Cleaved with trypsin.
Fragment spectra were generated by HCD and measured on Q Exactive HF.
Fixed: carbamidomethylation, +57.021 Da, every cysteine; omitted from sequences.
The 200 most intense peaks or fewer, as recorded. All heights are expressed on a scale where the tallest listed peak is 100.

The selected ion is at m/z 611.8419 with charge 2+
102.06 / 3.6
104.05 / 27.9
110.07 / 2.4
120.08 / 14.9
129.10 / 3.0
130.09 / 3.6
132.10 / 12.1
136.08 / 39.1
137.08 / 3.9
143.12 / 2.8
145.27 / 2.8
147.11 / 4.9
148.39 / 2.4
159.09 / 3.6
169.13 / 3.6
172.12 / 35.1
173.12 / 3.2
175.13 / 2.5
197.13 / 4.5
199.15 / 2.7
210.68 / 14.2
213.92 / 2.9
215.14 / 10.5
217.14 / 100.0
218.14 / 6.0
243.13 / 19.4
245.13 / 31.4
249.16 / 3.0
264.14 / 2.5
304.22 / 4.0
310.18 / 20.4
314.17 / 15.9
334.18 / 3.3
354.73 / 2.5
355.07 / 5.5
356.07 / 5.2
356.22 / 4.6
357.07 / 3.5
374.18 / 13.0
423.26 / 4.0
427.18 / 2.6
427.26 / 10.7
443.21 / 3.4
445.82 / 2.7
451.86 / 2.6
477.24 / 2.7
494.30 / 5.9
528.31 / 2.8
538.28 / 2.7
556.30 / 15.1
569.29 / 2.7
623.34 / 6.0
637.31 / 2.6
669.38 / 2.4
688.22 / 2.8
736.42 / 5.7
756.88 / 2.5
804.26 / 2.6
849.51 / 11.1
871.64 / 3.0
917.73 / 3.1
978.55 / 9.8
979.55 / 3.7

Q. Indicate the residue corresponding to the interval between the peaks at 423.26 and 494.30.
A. Observed 71.04, residue mass 71.04, matched to alanine (A).

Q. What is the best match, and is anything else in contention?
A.
#1 MLEIIEAIYK	0.99

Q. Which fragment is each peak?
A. 102.06 immonium E, 104.05 immonium M, 129.10 y1-H2O+, 130.09 y1-NH3+, 136.08 immonium Y, 137.08 immonium Y isotope, 147.11 y1+, 215.14 LE-CO internal, 217.14 a2+, 218.14 a2+ isotope, 243.13 LE internal, 245.13 b2+, 310.18 y2+, 314.17 IEA internal, 356.22 LEI internal, 374.18 b3+, 423.26 y3+, 427.26 IIEA internal, 494.30 y4+, 623.34 y5+, 736.42 y6+, 849.51 y7+, 978.55 y8+, 979.55 y8+ isotope